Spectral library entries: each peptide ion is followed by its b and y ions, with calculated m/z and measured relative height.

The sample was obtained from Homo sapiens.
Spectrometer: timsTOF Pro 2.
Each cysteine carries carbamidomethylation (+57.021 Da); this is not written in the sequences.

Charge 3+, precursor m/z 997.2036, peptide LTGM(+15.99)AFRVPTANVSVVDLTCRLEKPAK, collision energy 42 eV
315.20	703	y3
443.30	681	y4
545.79	999	b10²⁺
608.35	866	y10²⁺
715.40	873	y12²⁺
830.45	414	b16²⁺
887.96	740	b17²⁺
892.47	355	b8
1001.04	244	y18²⁺
1001.56	363	y8
1102.60	340	y9
1274.16	859	b23²⁺
1275.65	370	b12
1338.20	400	b24²⁺
1388.24	451	y25²⁺

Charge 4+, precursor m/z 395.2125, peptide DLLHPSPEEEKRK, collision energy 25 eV
280.68	999	y4²⁺
409.72	855	y6²⁺
431.31	568	y3
458.25	870	y7²⁺
501.76	848	y8²⁺
550.29	690	y9²⁺
560.35	453	y4
689.39	805	y5
818.44	496	y6
915.49	331	y7
1002.52	525	y8
1099.57	316	y9

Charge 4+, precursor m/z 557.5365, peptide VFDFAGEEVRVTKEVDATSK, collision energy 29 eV
406.23	820	y4
439.23	510	y8²⁺
666.88	847	y12²⁺
749.37	429	y7
824.43	614	y15²⁺
859.95	999	y16²⁺
933.48	423	y17²⁺
991.00	233	y18²⁺

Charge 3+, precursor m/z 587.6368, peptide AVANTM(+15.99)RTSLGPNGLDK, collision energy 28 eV
407.23	138	y8²⁺
604.28	323	b6
643.34	451	y6
652.84	456	y12²⁺
700.36	374	y7
703.36	384	y13²⁺
760.38	338	b7
760.38	446	y14²⁺
795.90	999	y15²⁺
813.45	318	y8
900.48	410	y9
948.46	415	b9
1061.54	405	b10
1157.63	518	y11

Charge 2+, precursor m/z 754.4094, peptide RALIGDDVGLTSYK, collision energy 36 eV
310.18	404	y2
397.21	681	y3
454.31	695	b4
498.26	999	y4
668.36	463	y6
741.39	225	b7
767.43	483	y7
840.46	298	b8
882.46	503	y8
897.48	390	b9
1054.51	397	y10
1111.61	542	b11
1198.64	734	b12
1280.67	232	y12

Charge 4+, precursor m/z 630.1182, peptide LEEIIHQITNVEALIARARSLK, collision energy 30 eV
243.13	501	b2
368.21	360	b6²⁺
372.18	372	b3
485.26	159	b4
614.38	525	y11²⁺
663.91	75	y12²⁺
720.94	447	y13²⁺
735.40	207	b6
771.46	204	y14²⁺
802.44	999	b14²⁺
828.00	285	y15²⁺
863.46	153	b7
892.03	249	y16²⁺
960.56	195	y17²⁺
976.55	228	b8
1077.59	192	b9
1290.71	213	b11

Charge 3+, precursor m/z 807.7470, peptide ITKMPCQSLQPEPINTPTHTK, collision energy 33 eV
474.27	512	b4
504.78	999	y9²⁺
583.32	463	y5
594.30	699	b10²⁺
617.82	999	y11²⁺
684.37	430	y6
707.35	779	b12²⁺
798.41	414	y7
946.45	471	b8
974.48	601	y17²⁺
1008.55	625	y9
1040.00	820	y18²⁺
1059.53	146	b9
1104.05	650	y19²⁺
1187.59	325	b10
1234.64	309	y11

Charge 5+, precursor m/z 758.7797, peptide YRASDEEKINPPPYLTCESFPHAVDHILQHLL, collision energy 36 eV
382.24	195	y3
478.24	66	b4
490.23	277	b8²⁺
510.30	172	y4
546.77	114	b9²⁺
593.27	176	b5
603.79	999	b10²⁺
623.39	137	y5
648.36	199	y11²⁺
652.32	451	b11²⁺
696.89	532	y12²⁺
700.84	128	b12²⁺
722.31	108	b6
736.47	145	y6
749.37	192	b13²⁺
813.94	331	y14²⁺
830.90	217	b14²⁺
851.35	112	b7
873.53	184	y7
878.46	285	y15²⁺
887.44	170	b15²⁺
937.97	172	b16²⁺
958.48	192	y16²⁺
979.45	116	b8
988.56	178	y8
1009.00	172	y17²⁺
1017.98	77	b17²⁺
1065.54	267	y18²⁺
1082.50	219	b18²⁺
1087.63	118	y9
1092.53	143	b9
1126.02	221	b19²⁺
1158.66	95	y10
1206.57	87	b10
1292.65	192	y22²⁺
1401.66	116	b24²⁺

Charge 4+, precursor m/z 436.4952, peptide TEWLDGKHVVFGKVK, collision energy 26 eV
246.18	723	y2
417.18	233	b3
431.30	171	y4
457.28	352	y8²⁺
549.84	243	y10²⁺
578.37	676	y5
607.36	999	y11²⁺
663.90	219	y12²⁺
677.43	176	y6
756.94	276	y13²⁺
776.50	304	y7
913.56	361	y8
1165.60	357	b10

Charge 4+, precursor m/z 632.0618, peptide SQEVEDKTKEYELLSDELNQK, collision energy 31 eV
345.14	485	b3
389.21	428	y3
417.20	891	y7²⁺
444.21	485	b4
502.30	428	y4
573.25	434	b5
631.34	251	y5
676.34	674	y11²⁺
733.84	508	b12²⁺
746.37	822	y6
790.38	617	b13²⁺
816.37	531	b7
833.40	999	y7
846.92	617	b14²⁺
1012.47	428	b17²⁺
1045.52	291	b9
1059.57	445	y9
1091.05	51	y18²⁺
1126.03	554	b19²⁺
1174.56	440	b10
1337.62	405	b11

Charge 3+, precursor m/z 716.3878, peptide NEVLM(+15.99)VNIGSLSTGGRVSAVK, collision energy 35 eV
244.09	502	b2
343.16	679	b3
481.27	711	y10²⁺
609.84	558	y13²⁺
666.39	358	y14²⁺
702.35	539	b6
723.41	228	y15²⁺
772.94	367	y16²⁺
773.46	469	y8
846.46	999	y17²⁺
903.00	850	y18²⁺
961.54	321	y10
1073.53	511	b10
1074.63	432	y11
1161.66	335	y12
1186.61	274	b11
1218.68	651	y13

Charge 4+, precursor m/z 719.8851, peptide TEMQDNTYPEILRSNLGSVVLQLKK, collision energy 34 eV
231.10	305	b2
275.21	314	y2
364.76	150	y6²⁺
388.29	294	y3
414.29	255	y7²⁺
457.81	339	y8²⁺
490.20	389	b4
516.35	416	y4
542.86	302	y10²⁺
629.43	164	y5
719.27	108	b6
721.45	28	y13²⁺
728.50	266	y6
777.99	336	y14²⁺
820.31	319	b7
827.57	169	y7
834.53	347	y15²⁺
899.05	119	y16²⁺
914.60	53	y8
947.58	999	y17²⁺
953.45	189	b16²⁺
971.62	86	y9
983.38	147	b8
1025.48	250	b18²⁺
1029.11	289	y18²⁺
1079.63	191	y19²⁺
1194.17	289	y21²⁺
1258.20	166	y22²⁺

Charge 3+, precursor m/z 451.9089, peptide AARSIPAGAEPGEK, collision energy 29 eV
276.16	153	y2
298.68	204	b6²⁺
299.18	152	b3
333.18	232	y3
386.21	223	b4
428.21	214	y9²⁺
430.23	999	y4
499.30	681	b5
559.27	132	y5
630.31	107	y6
667.39	219	b7
687.33	232	y7
724.41	203	b8
758.37	371	y8
795.45	166	b9
855.42	122	y9